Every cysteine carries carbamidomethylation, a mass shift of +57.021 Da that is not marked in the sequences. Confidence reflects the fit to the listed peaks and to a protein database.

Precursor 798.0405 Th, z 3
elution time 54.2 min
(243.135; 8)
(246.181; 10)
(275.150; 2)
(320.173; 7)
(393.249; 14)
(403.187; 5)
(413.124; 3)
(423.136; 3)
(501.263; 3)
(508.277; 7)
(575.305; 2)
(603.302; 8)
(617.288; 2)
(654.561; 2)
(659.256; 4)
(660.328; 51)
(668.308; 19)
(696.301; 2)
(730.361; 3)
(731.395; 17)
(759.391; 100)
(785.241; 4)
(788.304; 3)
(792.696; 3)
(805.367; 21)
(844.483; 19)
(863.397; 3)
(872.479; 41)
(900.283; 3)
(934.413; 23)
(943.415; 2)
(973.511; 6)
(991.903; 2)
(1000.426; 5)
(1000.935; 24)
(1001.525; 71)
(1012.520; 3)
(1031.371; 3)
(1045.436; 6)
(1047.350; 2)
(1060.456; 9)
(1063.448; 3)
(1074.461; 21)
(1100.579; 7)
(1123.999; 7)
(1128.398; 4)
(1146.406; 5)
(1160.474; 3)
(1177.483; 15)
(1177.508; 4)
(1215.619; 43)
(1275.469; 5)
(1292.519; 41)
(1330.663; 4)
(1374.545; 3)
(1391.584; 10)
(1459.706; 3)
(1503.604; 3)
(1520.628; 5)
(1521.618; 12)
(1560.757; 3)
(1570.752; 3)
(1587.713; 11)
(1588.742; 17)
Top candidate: RYPWGVIEVDNEEHCDFVK 99%
Precursor error: +1.8 ppm; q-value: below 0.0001; Protein: Septin-type G domain-containing protein (SMACR_00919, A0A8S8ZRU6); Location: 304-322; Species: Sordaria macrospora; Measured neutral mass: 2391.100 Da; Residues whose order the peaks leave open: R1-Y2, P3-W4, V18-K19
Annotated peaks: 243.135: internal IE, 246.181: y2, 320.173: b2, 393.249: y3, 403.187: y6²⁺, 413.124: internal HCD, 423.136: internal CDF, 501.263: b8²⁺, 508.277: y4, 575.305: a4, 603.302: b4, 660.328: b5, 668.308: y5, 696.301: y11²⁺, 731.395: a6, 759.391: b6, 805.367: y6, 844.483: a7, 872.479: b7, 934.413: y7, 991.903: b16-NH3²⁺, 1000.426: b16²⁺, 1001.525: b8, 1045.436: y8-H2O, 1063.448: y8, 1100.579: b9, 1160.474: y9-NH3, 1177.483: y9, 1215.619: b10, 1292.519: y10, 1374.545: y11-NH3, 1391.584: y11, 1503.604: y12-NH3, 1520.628: y12

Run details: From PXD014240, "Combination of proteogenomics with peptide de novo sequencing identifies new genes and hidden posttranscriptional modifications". The sample derives from Sordaria macrospora. Sample conditions: strain: R19027 (wild type); genotype: wild type; genome: PRJNA391581; material: mycelium; time: 7 days; medium: BMM liquid medium; method: trypsin digestion, pH 8. Proteins were cut into peptides with trypsin.